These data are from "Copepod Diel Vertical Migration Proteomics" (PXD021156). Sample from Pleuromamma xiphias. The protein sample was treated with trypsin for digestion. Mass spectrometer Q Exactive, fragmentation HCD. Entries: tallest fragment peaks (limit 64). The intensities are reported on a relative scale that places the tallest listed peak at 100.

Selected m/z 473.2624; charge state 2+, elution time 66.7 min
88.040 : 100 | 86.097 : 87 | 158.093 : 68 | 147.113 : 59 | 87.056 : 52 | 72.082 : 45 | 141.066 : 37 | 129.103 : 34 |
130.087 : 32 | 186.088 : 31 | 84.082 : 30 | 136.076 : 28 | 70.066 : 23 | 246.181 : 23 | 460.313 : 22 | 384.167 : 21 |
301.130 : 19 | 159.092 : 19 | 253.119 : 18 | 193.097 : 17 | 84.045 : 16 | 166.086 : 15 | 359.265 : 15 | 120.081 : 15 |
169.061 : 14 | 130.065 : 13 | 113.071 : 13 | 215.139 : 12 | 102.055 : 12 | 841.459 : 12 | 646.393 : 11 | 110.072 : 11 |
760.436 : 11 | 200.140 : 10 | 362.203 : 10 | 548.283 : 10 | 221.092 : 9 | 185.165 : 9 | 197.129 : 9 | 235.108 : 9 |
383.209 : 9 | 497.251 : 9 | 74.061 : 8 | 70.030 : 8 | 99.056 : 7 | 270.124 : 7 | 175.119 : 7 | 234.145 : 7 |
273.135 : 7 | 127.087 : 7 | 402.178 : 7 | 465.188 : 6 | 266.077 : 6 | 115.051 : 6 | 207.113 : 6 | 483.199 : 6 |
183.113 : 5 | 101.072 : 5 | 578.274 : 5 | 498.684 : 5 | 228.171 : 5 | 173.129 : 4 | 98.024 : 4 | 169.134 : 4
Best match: unidentified
Observed mass: 944.510 Da